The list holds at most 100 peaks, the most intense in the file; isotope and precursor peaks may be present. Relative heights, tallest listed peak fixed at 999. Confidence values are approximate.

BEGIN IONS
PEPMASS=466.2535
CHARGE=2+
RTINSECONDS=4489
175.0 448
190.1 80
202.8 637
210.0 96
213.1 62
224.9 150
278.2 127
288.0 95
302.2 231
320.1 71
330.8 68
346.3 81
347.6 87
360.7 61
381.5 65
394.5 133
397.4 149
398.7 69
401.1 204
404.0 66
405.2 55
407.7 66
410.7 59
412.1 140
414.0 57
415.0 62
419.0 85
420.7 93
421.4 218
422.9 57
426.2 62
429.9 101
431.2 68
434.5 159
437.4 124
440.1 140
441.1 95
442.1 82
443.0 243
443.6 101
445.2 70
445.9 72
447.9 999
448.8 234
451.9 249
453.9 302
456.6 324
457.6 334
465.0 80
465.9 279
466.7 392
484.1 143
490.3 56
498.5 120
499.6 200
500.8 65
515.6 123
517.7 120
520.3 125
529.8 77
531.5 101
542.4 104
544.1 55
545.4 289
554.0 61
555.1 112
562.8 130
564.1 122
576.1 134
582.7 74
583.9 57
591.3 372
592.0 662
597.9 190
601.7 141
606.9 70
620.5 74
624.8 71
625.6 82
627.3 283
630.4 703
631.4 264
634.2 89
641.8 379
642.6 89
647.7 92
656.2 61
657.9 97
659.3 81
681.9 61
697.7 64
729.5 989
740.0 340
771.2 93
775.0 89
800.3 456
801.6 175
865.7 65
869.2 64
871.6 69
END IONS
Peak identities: 288.0 = y2 +LR | 401.1 = y3 +L | 630.4 = y5 +DN | 729.5 = y6 +V | 800.3 = y7 +A | 202.8 = b2 +MA | 302.2 = b3 +V | 175.0 = y1 or a2 | 457.6 = prec-H2O^2 | 631.4 = y5 isotope
Peptide call: MAVDNLLR
Match confidence: 99%
Next best: none close
Bond coverage: 5 of 7
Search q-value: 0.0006
Protein: Phosphoglycerate dehydrogenase (Defa_25000, A0ABQ0EBJ3)
Residues: 296-303
Taxon: Desulfovibrio falkowii
Observed mass: 930.492 Da
Order not shown by the fragments: D4-N5, L7-R8

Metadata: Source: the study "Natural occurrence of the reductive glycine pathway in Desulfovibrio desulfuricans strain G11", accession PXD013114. Derived from Desulfovibrio falkowii. Conditions of this sample: strain: G11 (DSM 7057); material: cells; medium: heterotrophic (acetate/H2/CO2/sulphate); time: late exponential phase. Protease: trypsin. Data were collected with CID fragmentation on LTQ Orbitrap. Low-resolution MS/MS; allow 0.5 m/z on fragment masses.